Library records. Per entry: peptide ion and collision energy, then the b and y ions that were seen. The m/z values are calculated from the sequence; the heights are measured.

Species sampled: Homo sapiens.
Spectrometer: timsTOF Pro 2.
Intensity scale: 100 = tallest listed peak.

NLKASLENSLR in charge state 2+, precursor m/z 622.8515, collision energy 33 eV
<228.134, 11> (b2);
<427.266, 28> (b4);
<489.278, 35> (y4);
<514.298, 22> (b5);
<618.321, 56> (y5);
<627.382, 10> (b6);
<731.405, 23> (y6);
<818.437, 47> (y7);
<889.474, 100> (y8);
<1017.569, 58> (y9)

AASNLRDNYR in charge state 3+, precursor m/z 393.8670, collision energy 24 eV
<362.180, 77> (y5(2+));
<418.722, 32> (y6(2+));
<452.225, 72> (y3);
<475.744, 72> (y7(2+));
<503.241, 100> (b9(2+));
<519.260, 85> (y8(2+));
<554.778, 41> (y9(2+));
<567.252, 27> (y4);
<723.353, 85> (y5)

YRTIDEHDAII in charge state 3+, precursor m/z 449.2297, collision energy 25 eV
<458.220, 26> (b7(2+));
<515.733, 100> (b8(2+));
<551.252, 32> (b9(2+));
<607.794, 5> (b10(2+));
<649.330, 21> (b5);
<778.373, 22> (b6);
<915.432, 22> (b7);
<1101.496, 16> (b9)

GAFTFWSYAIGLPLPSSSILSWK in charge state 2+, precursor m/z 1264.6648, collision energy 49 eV
<420.224, 65> (y3);
<710.330, 55> (b6);
<1004.541, 52> (y9);
<1144.546, 73> (b10);
<1214.678, 100> (y11);
<1384.783, 65> (y13)

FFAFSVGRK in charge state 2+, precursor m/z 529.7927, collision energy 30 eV
<513.250, 85> (b4);
<546.336, 100> (y5);
<693.404, 91> (y6);
<699.350, 87> (b6);
<764.441, 19> (y7);
<911.510, 61> (y8)

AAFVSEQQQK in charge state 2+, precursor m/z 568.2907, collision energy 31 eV
<290.150, 12> (b3);
<403.230, 26> (y3);
<531.289, 26> (y4);
<660.331, 35> (y5);
<733.352, 13> (b7);
<747.363, 100> (y6);
<846.432, 29> (y7);
<989.469, 59> (b9);
<993.500, 43> (y8)

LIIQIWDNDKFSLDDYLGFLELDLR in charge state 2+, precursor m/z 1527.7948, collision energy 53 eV
<468.318, 37> (b4);
<767.481, 41> (b6);
<1239.673, 78> (b10);
<1353.705, 100> (y11);
<1473.774, 37> (b12)

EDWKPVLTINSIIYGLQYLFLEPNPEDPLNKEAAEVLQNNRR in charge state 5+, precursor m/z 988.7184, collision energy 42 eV
<431.156, 27> (b3);
<450.262, 50> (y7(2+));
<485.256, 100> (b8(2+));
<559.251, 22> (b4);
<598.819, 42> (b10(2+));
<642.335, 70> (b11(2+));
<698.877, 27> (b12(2+));
<755.372, 27> (b6);
<876.479, 10> (y15(2+));
<922.004, 22> (b16(2+));
<933.993, 10> (y16(2+));
<969.504, 11> (b8);
<998.514, 57> (y17(2+));
<1028.560, 10> (y8);
<1047.040, 21> (y18(2+));
<1082.588, 29> (b9);
<1099.597, 24> (y9);
<1104.062, 30> (y19(2+));
<1152.588, 77> (y20(2+));
<1197.641, 48> (b20(2+));
<1217.109, 37> (y21(2+));
<1273.651, 24> (y22(2+));
<1283.663, 10> (b11);
<1347.186, 41> (y23(2+));
<1396.747, 39> (b12);
<1427.771, 22> (y12);
<1485.259, 39> (y25(2+));
<1672.895, 10> (b14)

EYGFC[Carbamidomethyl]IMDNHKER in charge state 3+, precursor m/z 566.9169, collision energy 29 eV
<285.161, 16> (y4(2+));
<304.162, 12> (y2);
<342.183, 35> (y5(2+));
<399.696, 11> (y6(2+));
<432.257, 32> (y3);
<465.217, 41> (y7(2+));
<521.759, 32> (y8(2+));
<569.315, 30> (y4);
<601.774, 100> (y9(2+));
<634.247, 45> (b10(2+));
<675.308, 6> (y10(2+));
<683.358, 42> (y5);
<703.819, 23> (y11(2+));
<785.350, 41> (y12(2+));
<798.385, 26> (y6);
<929.426, 45> (y7);
<1042.510, 6> (y8);
<1202.541, 5> (y9)

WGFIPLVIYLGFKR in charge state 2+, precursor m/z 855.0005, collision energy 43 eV
<244.108, 33> (b2);
<391.176, 100> (b3);
<450.282, 13> (y3);
<504.261, 21> (b4);
<507.304, 28> (y4);
<601.313, 26> (b5);
<620.388, 18> (y5);
<714.397, 27> (b6);
<783.451, 30> (y6);
<896.535, 28> (y7);
<995.604, 24> (y8);
<1108.688, 34> (y9);
<1205.740, 52> (y10);
<1318.825, 5> (y11)

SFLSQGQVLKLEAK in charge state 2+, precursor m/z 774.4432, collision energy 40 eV
<235.108, 61> (b2);
<347.193, 100> (y3);
<348.192, 78> (b3);
<435.224, 61> (b4);
<460.277, 53> (y4);
<588.372, 51> (y5);
<620.304, 26> (b6);
<701.456, 11> (y6);
<748.362, 24> (b7);
<800.524, 36> (y7);
<847.431, 27> (b8);
<928.583, 12> (y8);
<960.515, 11> (b9);
<985.604, 64> (y9);
<1113.663, 25> (y10);
<1200.695, 67> (y11);
<1201.694, 38> (b11);
<1313.779, 12> (y12);
<1330.737, 27> (b12);
<1401.774, 11> (b13)

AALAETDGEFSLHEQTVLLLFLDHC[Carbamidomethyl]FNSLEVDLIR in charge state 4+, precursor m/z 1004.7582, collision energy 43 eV
<256.166, 61> (b3);
<327.203, 26> (b4);
<401.287, 13> (y3);
<429.258, 70> (y7(2+));
<456.245, 12> (b5);
<516.314, 42> (y4);
<557.293, 74> (b6);
<615.382, 70> (y5);
<744.425, 55> (y6);
<751.875, 65> (y12(2+));
<850.892, 61> (b16(2+));
<857.509, 29> (y7);
<858.384, 25> (b9);
<1005.452, 100> (b10);
<1052.548, 27> (y17(2+));
<1158.625, 23> (y19(2+));
<1200.128, 49> (b22(2+));
<1273.178, 14> (y21(2+));
<1365.683, 60> (y11);
<1406.229, 11> (y23(2+));
<1462.771, 11> (y24(2+));
<1502.742, 62> (y12);
<1536.742, 29> (b27(2+))